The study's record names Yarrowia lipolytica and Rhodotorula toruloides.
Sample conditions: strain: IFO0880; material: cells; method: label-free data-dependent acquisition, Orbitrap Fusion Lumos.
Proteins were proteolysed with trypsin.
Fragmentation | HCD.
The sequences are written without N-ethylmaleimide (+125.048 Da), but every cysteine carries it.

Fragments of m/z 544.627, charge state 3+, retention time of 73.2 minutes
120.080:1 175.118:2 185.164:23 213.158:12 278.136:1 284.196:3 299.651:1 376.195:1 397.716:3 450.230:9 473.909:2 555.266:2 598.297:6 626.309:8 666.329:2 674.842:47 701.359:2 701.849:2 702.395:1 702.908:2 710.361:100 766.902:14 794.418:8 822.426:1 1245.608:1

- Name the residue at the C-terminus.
  Arginine, written R.

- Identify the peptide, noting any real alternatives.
  VIAPWRDPVFFER
P(correct): 99%
Other contenders: none

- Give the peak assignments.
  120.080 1 F immonium
175.118 2 y1
185.164 23 a2
213.158 12 b2
278.136 1 ?
284.196 3 b3
299.651 1 y4^2+
376.195 1 ?
397.716 3 y6^2+
450.230 9 y10^3+
473.909 2 y11^3+
555.266 2 internal PWRD
598.297 6 y4
626.309 8 y9^2+
666.329 2 y10-NH3^2+
674.842 47 y10^2+
701.359 2 y11-H2O^2+
701.849 2 y11-NH3^2+
702.395 1 ?
702.908 2 ?
710.361 100 y11^2+
766.902 14 y12^2+
794.418 8 y6
822.426 1 ?
1245.608 1 ?